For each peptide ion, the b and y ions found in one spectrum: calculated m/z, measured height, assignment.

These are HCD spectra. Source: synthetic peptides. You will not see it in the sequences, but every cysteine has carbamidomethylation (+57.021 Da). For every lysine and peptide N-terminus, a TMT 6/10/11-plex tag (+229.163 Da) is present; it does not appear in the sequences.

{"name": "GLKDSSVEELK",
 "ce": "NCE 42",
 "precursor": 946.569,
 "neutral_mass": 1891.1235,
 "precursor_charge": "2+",
 "mz": [287.192, 376.276, 400.276, 489.360, 523.816, 618.402, 637.871, 702.393, 746.935, 747.445, 757.534, 846.513, 872.561, 933.545, 959.593, 1020.577, 1046.625, 1135.604, 1145.693, 1274.736, 1403.778, 1516.862],
 "intensity": [41, 100, 30, 49, 12, 32, 10, 9, 4, 20, 25, 8, 85, 9, 19, 28, 21, 9, 16, 22, 18, 6],
 "label": ["b(1)", "y(1)", "b(2)", "y(2)", "b(6)^2", "y(3)", "b(8)^2", "b(9)^2", "y(9)^2", "y(4)", "b(3)", "y(5)", "b(4)", "y(6)", "b(5)", "y(7)", "b(6)", "y(8)", "b(7)", "b(8)", "b(9)", "b(10)"]}

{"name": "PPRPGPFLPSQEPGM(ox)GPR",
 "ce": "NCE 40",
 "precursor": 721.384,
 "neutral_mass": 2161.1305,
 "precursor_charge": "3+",
 "mz": [175.119, 272.172, 290.692, 315.655, 327.223, 329.193, 367.729, 416.256, 476.229, 489.790, 533.250, 546.332, 580.377, 594.858, 630.303, 638.374, 702.404, 734.451, 766.925, 815.451, 831.504, 843.962, 974.436, 978.572, 1071.489, 1091.656, 1275.741, 1532.842],
 "intensity": [92, 42, 31, 8, 12, 85, 15, 23, 8, 100, 12, 65, 23, 27, 46, 54, 92, 8, 96, 8, 12, 42, 12, 42, 23, 58, 23, 12],
 "label": ["y(1)", "y(2)", "b(3)^2", "y(6)^2", "b(1)", "y(3)", "b(5)^2", "b(6)^2", "y(4)", "b(7)^2", "y(5)", "b(8)^2", "b(3)", "b(9)^2", "y(6)", "b(10)^2", "b(11)^2", "b(5)", "b(12)^2", "b(13)^2", "b(6)", "b(14)^2", "y(9)", "b(7)", "y(10)", "b(8)", "b(10)", "b(12)"]}

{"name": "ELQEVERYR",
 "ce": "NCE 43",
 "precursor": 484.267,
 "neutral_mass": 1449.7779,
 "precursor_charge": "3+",
 "mz": [175.119, 247.645, 312.167, 338.182, 359.213, 361.701, 426.222, 472.297, 490.251, 494.283, 546.793, 557.309, 600.355, 623.326, 722.394, 729.398, 851.437, 957.509, 979.496, 1092.580],
 "intensity": [74, 23, 4, 34, 100, 27, 3, 79, 8, 6, 20, 4, 42, 3, 5, 22, 3, 2, 2, 2],
 "label": ["y(1)", "y(3)^2", "y(4)^2", "y(2)", "b(1)", "y(5)^2", "y(6)^2", "b(2)", "y(7)^2", "y(3)", "y(8)^2", "b(7)^2", "b(3)", "y(4)", "y(5)", "b(4)", "y(6)", "b(6)", "y(7)", "y(8)"]}

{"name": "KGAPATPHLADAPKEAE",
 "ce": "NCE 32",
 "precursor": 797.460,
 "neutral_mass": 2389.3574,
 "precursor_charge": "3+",
 "mz": [148.060, 294.218, 322.728, 358.247, 401.729, 406.773, 442.292, 492.816, 541.342, 587.428, 609.872, 655.351, 666.414, 701.932, 703.878, 705.398, 715.487, 754.401, 759.446, 794.964, 802.451, 838.446, 873.488, 883.577, 984.624, 988.515, 1059.552, 1172.636, 1309.695, 1406.748],
 "intensity": [3, 1, 1, 13, 1, 2, 18, 62, 5, 9, 100, 8, 32, 17, 23, 5, 17, 3, 45, 15, 57, 2, 41, 11, 36, 22, 43, 24, 6, 5],
 "label": ["y(1)", "b(1)^2", "b(2)^2", "b(3)^2", "y(5)^2", "b(4)^2", "b(5)^2", "b(6)^2", "b(7)^2", "b(1)", "b(8)^2", "y(10)^2", "b(9)^2", "b(10)^2", "y(11)^2", "y(4)", "b(3)", "y(12)^2", "b(11)^2", "b(12)^2", "y(5)", "y(14)^2", "y(6)", "b(5)", "b(6)", "y(7)", "y(8)", "y(9)", "y(10)", "y(11)"]}

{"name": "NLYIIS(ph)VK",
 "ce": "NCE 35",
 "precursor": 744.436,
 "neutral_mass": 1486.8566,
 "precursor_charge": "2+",
 "mz": [344.213, 376.276, 457.297, 475.344, 620.361, 733.445, 755.427, 846.529, 1144.658],
 "intensity": [74, 100, 79, 47, 98, 66, 7, 30, 14],
 "label": ["b(1)", "y(1)", "b(2)", "y(2)", "b(3)", "b(4)", "y(4)", "b(5)", "y(7)"]}

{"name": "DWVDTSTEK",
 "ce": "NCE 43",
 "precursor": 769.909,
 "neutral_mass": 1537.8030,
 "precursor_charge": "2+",
 "mz": [345.197, 376.276, 505.318, 531.276, 606.366, 630.345, 693.398, 745.372, 794.446, 846.419, 909.473, 933.452, 1008.541, 1034.499, 1194.620],
 "intensity": [100, 29, 9, 33, 9, 11, 9, 35, 13, 5, 7, 3, 2, 2, 3],
 "label": ["b(1)", "y(1)", "y(2)", "b(2)", "y(3)", "b(3)", "y(4)", "b(4)", "y(5)", "b(5)", "y(6)", "b(6)", "y(7)", "b(7)", "y(8)"]}